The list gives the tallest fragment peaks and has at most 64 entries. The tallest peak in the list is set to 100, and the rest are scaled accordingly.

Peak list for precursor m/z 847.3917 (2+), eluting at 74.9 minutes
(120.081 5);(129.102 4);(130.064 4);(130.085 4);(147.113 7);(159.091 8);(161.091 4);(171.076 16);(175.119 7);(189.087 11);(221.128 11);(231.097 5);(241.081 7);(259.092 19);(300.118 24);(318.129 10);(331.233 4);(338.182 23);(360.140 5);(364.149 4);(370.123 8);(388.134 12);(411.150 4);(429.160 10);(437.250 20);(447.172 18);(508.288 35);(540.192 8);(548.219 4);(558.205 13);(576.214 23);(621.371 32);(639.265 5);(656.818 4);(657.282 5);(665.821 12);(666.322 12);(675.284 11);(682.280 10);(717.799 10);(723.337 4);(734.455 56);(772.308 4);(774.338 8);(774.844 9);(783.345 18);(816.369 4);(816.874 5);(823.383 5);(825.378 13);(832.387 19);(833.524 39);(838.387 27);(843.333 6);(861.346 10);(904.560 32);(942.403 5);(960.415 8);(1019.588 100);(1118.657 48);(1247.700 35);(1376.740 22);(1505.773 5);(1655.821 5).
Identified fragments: no assignments
Peptide call: no reliable match

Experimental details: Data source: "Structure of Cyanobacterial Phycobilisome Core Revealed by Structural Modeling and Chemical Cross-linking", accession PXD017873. Origin (species): Synechocystis sp. PCC 6803 substr. GT-S. Conditions of this sample: treatment: BS3 chemical cross-linking. Proteolysis: trypsin. The experiment used Q Exactive HF as its mass spectrometer.